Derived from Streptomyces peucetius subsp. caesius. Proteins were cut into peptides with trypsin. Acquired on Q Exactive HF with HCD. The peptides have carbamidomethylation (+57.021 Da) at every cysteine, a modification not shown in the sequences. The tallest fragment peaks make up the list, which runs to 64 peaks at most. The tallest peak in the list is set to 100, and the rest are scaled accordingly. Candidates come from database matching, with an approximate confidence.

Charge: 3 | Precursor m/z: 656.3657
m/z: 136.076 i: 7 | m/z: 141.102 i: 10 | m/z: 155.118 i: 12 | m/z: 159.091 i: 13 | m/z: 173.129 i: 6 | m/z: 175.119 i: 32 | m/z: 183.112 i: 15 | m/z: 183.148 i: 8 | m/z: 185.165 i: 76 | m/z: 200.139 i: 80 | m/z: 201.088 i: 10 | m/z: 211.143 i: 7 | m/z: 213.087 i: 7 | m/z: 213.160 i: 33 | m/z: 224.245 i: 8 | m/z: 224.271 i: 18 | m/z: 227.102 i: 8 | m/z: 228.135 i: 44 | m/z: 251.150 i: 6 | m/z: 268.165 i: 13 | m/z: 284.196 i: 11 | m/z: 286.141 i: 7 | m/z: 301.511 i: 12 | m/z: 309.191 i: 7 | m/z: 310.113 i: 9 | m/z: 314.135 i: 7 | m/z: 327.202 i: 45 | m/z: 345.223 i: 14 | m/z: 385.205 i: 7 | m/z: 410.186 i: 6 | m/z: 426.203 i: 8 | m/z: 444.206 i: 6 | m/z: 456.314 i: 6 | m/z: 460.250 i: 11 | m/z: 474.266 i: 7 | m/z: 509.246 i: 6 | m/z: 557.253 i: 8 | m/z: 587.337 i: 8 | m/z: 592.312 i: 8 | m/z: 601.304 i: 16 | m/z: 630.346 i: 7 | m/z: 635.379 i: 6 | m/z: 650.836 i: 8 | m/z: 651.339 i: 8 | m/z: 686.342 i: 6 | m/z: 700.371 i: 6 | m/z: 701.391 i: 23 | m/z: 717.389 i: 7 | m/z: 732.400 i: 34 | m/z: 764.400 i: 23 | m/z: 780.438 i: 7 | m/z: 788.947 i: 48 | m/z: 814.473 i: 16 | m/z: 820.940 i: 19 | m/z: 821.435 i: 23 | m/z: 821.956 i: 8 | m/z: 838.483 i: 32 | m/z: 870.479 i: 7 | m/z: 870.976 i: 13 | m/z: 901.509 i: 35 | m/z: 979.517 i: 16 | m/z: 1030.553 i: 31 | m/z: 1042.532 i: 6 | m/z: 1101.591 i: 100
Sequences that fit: {"NLVIGTGLRPLM[+15.9949]PEGVER": "good"}
Molecular formula: C85H147N25O26S
Precursor mass error: +4.2 ppm
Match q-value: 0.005
Source protein: L-lysine N6-monooxygenase MbtG (OGH68_30805, A0ABY6IHN3)
Position in protein: 167-184
Species: Streptomyces peucetius
Observed mass: 1966.075 Da
Stretches of unproven order: N1-L2, G5-M12, P13-E14, G15-E17
Annotation:
a2	200.139
y15-CH4SO(2+)	788.947
b3	327.202
b2	228.135
y14-CH4SO(2+)	732.400
y1	175.119
y16-CH4SO(2+)	838.483
y15(2+)+i	821.435
y14(2+)	764.400
y15(2+)	820.940
y9-CH4SO	979.517
y16(2+)+i	870.976
y4	460.250
y5-H2O(2+)	286.141
y16(2+)	870.479
b3-H2O	309.191
y6	686.342